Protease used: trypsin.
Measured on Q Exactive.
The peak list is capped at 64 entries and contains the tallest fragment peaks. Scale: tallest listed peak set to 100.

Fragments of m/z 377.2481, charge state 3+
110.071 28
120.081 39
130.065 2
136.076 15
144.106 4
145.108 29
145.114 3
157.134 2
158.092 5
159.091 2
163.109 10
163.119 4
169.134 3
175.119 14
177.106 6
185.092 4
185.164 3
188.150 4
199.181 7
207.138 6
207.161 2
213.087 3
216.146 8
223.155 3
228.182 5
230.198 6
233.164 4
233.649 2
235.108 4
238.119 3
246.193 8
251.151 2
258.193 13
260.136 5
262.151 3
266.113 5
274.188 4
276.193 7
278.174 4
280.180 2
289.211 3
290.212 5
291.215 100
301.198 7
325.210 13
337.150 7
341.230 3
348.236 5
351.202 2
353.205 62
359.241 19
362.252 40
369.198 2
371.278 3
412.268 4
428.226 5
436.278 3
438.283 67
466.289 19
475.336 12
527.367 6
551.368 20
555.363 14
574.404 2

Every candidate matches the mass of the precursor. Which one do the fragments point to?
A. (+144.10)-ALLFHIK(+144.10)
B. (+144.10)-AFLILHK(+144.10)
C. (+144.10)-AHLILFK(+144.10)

It is C, (+144.10)-AHLILFK(+144.10). b and y ions with a match: 2 for A, 2 for B and 8 for C.

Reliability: good, 95%
Explained peaks:
- y1, 291.215
- y2, 438.283
- y3, 551.368
- b1, 216.146
- b2, 353.205
- b2²⁺, 177.106
- b3, 466.289
- b3²⁺, 233.649
- y1-NH3, 274.188
- a1, 188.150
- a2, 325.210
- internal-HL-CO, 223.155
- internal-HL, 251.151
- H immonium, 110.071
- F immonium, 120.081
- intact tag, 145.108